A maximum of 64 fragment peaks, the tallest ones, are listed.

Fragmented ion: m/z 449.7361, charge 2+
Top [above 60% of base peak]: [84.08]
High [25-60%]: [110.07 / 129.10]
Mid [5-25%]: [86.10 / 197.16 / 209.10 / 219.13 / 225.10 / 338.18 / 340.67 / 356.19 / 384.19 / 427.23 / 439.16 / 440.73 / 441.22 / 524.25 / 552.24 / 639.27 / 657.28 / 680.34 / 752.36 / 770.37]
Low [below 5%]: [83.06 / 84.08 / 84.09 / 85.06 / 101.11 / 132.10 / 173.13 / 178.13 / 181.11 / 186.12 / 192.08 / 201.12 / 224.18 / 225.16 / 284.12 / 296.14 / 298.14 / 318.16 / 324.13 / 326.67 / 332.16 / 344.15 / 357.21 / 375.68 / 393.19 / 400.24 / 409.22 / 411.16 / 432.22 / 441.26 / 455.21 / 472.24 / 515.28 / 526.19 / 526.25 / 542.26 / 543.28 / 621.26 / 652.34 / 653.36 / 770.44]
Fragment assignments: [(132.10, "y1 +L"), (219.13, "y2 +S"), (356.19, "y3 +H"), (427.23, "y4 +A"), (542.26, "y5 +D"), (657.28, "y6 +D"), (770.37, "y7 +L"), (357.21, "b3 +KLD"), (472.24, "b4 +D"), (543.28, "b5 +A"), (680.34, "b6 +H"), (340.67, "b6++"), (384.19, "b7++ +S"), (201.12, "y2-H2O"), (338.18, "y3-H2O"), (409.22, "y4-H2O"), (524.25, "y5-H2O"), (639.27, "y6-H2O"), (752.36, "y7-H2O"), (224.18, "b2-H2O"), (225.16, "b2-NH3"), (455.21, "b4-NH3"), (526.25, "b5-NH3"), (332.16, "b6-NH3++"), (375.68, "b7-NH3++"), (101.11, "a1"), (515.28, "a5"), (652.34, "a6"), (440.73, "precursor-H2O++"), (441.22, "precursor-NH3++"), (181.11, "int. AH-CO"), (209.10, "int. AH"), (225.10, "int. HS"), (296.14, "int. AHS"), (324.13, "int. DAH"), (344.15, "int. LDD"), (411.16, "int. DAHS"), (439.16, "int. DDAH"), (84.08, "Imm-K-NH3"), (86.10, "Imm-L/I"), (110.07, "Imm-H")]
ID: KLDDAHSL
Reliability: 99%
Could also be: n/a
Error: +2.3 ppm | Backbone bonds with an ion: 7 of 7 | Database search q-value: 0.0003 | Taxon: Homo sapiens | Order not shown by the fragments: none

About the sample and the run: Source species: Homo sapiens. Sample details: run type: fraction series; strain: SK-N-MC expressing HLA-A*02:01; material: cells; health: Ewing sarcoma; treatment: interferon gamma; dose: 100 IU/mL; time: 24 h; extract: HLA class I peptides (bb7.2 immunoprecipitation); fraction: 2. Sample preparation did not include digestion with a protease. Fragmentation: HCD; instrument: Orbitrap Fusion.